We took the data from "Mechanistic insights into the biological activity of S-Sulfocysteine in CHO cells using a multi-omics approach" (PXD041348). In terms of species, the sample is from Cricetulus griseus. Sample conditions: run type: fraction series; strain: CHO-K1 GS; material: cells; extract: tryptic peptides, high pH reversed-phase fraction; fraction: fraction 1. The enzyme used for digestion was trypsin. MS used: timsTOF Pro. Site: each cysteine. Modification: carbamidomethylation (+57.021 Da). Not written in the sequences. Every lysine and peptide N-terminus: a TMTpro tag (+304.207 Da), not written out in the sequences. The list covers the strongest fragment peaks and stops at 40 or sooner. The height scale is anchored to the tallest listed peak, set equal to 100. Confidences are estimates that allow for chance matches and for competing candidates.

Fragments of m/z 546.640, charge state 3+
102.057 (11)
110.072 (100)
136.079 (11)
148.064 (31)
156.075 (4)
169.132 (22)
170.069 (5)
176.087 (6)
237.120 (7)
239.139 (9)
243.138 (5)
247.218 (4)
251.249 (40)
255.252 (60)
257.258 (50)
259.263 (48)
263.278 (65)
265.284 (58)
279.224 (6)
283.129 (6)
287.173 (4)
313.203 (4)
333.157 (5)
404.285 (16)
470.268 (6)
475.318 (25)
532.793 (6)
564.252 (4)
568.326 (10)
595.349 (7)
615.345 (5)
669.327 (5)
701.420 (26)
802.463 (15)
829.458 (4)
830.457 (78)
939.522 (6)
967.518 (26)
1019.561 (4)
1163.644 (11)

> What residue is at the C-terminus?
Glutamate, E.

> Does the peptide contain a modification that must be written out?
No, none.

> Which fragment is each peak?
y1 = 148.064, b1 = 404.285, b2 = 475.318, b4 = 701.420, b5 = 830.457, b6 = 967.518, b7(2+) = 532.793, b8 = 1163.644, a5 = 802.463, a6 = 939.522, imm(E) = 102.057, imm(H) = 110.072

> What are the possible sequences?
VAPEEHPVLLTE
Match confidence: 0.99

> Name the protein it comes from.
Actin, cytoplasmic 1 (ACTB, P48975), residues 96 to 107; it is shared, with other genes numbering 3.

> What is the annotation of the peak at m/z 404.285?
m/z 404.285 is labelled b1, which refers to the first residue (V), charge 1+.

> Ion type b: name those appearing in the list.
b1, b2, b4, b5, b6, b7 and b8.

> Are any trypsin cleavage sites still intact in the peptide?
None.